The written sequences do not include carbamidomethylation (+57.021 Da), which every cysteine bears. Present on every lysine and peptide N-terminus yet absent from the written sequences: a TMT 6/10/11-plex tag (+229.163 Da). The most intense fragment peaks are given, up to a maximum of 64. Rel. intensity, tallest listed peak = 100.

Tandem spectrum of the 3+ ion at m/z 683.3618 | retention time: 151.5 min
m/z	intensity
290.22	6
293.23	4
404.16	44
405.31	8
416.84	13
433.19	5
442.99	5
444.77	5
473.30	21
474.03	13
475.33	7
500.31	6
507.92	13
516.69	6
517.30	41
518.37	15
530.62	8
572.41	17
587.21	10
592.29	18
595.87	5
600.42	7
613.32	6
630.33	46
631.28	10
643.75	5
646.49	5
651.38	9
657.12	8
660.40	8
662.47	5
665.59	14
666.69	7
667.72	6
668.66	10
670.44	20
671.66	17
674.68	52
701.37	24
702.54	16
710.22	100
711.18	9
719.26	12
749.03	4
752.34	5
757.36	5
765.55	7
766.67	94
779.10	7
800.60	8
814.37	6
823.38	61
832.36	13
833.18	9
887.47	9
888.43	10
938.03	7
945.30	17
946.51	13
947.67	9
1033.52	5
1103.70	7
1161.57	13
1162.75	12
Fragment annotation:
290.22 → y2
404.16 → y3
517.30 → y4
630.33 → y5
701.37 → y6
887.47 → y7
719.26 → b4
832.36 → b5
416.84 → b5++
473.30 → b6++
516.69 → b7++
1161.57 → b8
674.68 → b9++
710.22 → b10++
766.67 → b11++
823.38 → b12++
613.32 → y5-NH3
507.92 → b7-H2O++
572.41 → b8-H2O++
757.36 → b11-H2O++
665.59 → y11++ or b9-H2O++
405.31 → y3 M+1
518.37 → y4 M+1
631.28 → y5 M+1
1162.75 → b8 M+1
Plausible peptides:
* TEMQLLSEWALLNDR (prob. 0.99)
Modifications: only the fixed ones
Calculated mass: 2047.0611 Da
Intensity explained: 66%
Bonds covered: 10 of 14
From protein: Auxin transport protein BIG (PAPYR_8637, A0ABQ8UET3)
Measured neutral mass: 2047.064 Da
Residues the ladder does not order: T1-Q4, D14-R15

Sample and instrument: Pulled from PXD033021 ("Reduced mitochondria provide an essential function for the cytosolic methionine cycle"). Organism(s): Paratrimastix pyriformis. Recorded for this sample: material: cells; tmt channels: differential centrifugation subcellular fractions (LOPIT). Protein digestion was performed with trypsin. Tandem mass spectra were obtained on Orbitrap Fusion by means of CID fragmentation. Expect fragment mass errors of up to 0.5 m/z.